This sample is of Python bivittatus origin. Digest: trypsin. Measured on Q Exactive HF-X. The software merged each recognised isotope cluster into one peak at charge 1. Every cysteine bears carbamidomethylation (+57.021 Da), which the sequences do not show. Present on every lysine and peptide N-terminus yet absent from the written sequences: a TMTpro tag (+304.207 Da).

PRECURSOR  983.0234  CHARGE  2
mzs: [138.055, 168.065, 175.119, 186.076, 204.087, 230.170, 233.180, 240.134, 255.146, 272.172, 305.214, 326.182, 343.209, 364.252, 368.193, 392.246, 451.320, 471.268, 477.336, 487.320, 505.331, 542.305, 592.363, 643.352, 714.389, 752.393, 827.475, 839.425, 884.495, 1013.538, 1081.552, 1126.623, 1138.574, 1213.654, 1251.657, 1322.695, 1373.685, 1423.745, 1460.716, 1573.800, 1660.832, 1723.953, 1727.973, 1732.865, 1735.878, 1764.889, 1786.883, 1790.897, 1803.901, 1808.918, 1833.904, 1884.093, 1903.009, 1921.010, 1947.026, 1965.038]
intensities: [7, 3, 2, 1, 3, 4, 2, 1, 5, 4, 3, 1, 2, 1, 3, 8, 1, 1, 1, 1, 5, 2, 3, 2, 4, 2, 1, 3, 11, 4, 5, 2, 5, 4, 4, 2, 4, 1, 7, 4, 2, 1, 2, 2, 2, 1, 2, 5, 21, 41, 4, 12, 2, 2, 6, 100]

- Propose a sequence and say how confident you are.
  SLSCSLEGIATAQAPR, very high, 99%

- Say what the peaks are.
  precursor at 1965.038; y9 at 884.495; b1 at 392.246; y14 at 1460.716; b8 at 1138.574; b7 at 1081.552; y2-NH3 at 255.146; b2 at 505.331; y2 at 272.172; y7 at 714.389; y15 at 1573.800; b9 at 1251.657; y10 at 1013.538; y12 at 1213.654; y13 at 1373.685; b3 at 592.363; intact tag at 305.214; b5 at 839.425; internal-AQAP at 368.193; y11 at 1126.623; y3 at 343.209; y6 at 643.352; y5 at 542.305; b10 at 1322.695; b4 at 752.393; y1 at 175.119; y3-NH3 at 326.182; y4 at 471.268; a2 at 477.336; a1 at 364.252; b11 at 1423.745; b2-H2O at 487.320; y8 at 827.475

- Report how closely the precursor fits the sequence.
  The calculated m/z equals 983.0234; accordingly, the error equals 0.0 ppm.

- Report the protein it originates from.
  Protein quaking isoform X1 (QKI, A0A9F2QX03), residues 211 to 226.

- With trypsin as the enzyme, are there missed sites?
  Count: 0.